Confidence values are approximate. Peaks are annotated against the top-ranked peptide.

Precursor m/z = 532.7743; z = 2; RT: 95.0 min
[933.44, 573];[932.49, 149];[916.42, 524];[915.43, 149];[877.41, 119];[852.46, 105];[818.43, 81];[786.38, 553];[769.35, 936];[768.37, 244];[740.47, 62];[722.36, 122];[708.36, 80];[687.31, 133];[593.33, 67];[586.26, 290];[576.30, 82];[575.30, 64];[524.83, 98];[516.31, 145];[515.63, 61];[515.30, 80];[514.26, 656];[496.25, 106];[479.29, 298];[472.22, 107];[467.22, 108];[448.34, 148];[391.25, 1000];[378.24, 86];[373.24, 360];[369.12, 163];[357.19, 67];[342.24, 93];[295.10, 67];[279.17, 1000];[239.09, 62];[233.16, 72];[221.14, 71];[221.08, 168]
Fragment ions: 279.17 = y2 +FL | 378.24 = y3 +V | 479.29 = y4 +T | 593.33 = y5 +N | 472.22 = b4 | 586.26 = b5 +N | 687.31 = b6 +T | 786.38 = b7 +V | 933.44 = b8 +F | 576.30 = y5-NH3 | 768.37 = b7-H2O | 769.35 = b7-NH3 | 915.43 = b8-H2O | 916.42 = b8-NH3 | 357.19 = a3
Call: PWTSNTVFL
Confidence: very strong, 99%
Close rivals: none found
Chemical formula: C51H73N11O14
Theoretical neutral mass: 1063.5338 Da
Error: +0.2 ppm
Intensity explained: 55%
Bond coverage: 5 of 8
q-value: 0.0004
From protein: Oxoeicosanoid receptor 1 (OXER1, Q8TDS5)
Protein positions: 84-92
Species: Homo sapiens
Neutral mass: 1063.534 Da
Residues whose order the peaks leave open: P1-S4

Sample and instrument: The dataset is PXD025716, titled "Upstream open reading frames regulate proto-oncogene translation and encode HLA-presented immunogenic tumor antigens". The sample under study is from Homo sapiens. Sample details: material: CD34-enriched hematopoietic progenitor cells from mobilized blood; clinical group: benign (no hematological malignancy); extract: HLA class I peptides (W6/32 immunoaffinity); method: nano-LC-MS/MS, Orbitrap Fusion Lumos, CID, positive. Sample preparation did not include digestion with a protease. MS/MS fragmentation: CID.